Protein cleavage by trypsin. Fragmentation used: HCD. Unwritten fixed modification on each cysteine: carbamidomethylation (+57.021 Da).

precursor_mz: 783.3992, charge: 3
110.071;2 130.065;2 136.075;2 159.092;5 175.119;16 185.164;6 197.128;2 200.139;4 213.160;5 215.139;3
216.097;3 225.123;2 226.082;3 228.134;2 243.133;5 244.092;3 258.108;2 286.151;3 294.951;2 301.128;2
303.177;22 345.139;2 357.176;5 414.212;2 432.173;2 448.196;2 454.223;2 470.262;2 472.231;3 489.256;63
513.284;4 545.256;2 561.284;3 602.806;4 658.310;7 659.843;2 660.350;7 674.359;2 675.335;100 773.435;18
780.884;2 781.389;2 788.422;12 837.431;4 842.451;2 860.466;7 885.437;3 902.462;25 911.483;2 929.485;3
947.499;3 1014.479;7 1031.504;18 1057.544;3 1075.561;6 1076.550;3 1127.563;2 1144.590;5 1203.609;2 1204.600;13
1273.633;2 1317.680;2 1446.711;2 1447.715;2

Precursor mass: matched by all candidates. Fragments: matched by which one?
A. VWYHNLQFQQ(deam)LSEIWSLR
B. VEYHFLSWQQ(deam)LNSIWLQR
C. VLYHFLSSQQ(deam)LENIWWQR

Answer: C
Series b and y, matched ions: 2 for A, 2 for B and 21 for C.

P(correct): 0.99
Interpreted peaks: y4+ 675.335, y3+ 489.256, y6+ 902.462, y2+ 303.177, b6+ 773.435, y7+ 1031.504, y1+ 175.119, b10+ 1204.600, y5+ 788.422, b5+ 660.350, y4-NH3+ 658.310, b7+ 860.466, y7-NH3+ 1014.479, b9+ 1075.561, a2+ 185.164, int. LEN 357.176, y8+ 1144.590, b2+ 213.160, imm(W) 159.092, int. Q(deam)L 243.133, b14++ 837.431, int. NI-CO 200.139, b4+ 513.284, b10++ 602.806, b8-H2O+ 929.485, y6-NH3+ 885.437, int. SQ 216.097, y2-NH3+ 286.151, b8+ 947.499, int. EN-H2O 226.082, int. Q(deam)L-CO 215.139, b9-H2O+ 1057.544, int. LYHF 561.284, y3-NH3+ 472.231, int. EN 244.092, b7-H2O+ 842.451, b11+ 1317.680, int. YH 301.128, int. QQ(deam) 258.108, int. YHF 448.196, int. NI 228.134, b13++ isotope 781.389, int. LYH 414.212, imm(Y) 136.075, int. SSQQ(deam) 432.173, int. SQQ(deam) 345.139, b13++ 780.884, y9+ 1273.633, imm(H) 110.071, int. LENI 470.262, y8-NH3+ 1127.563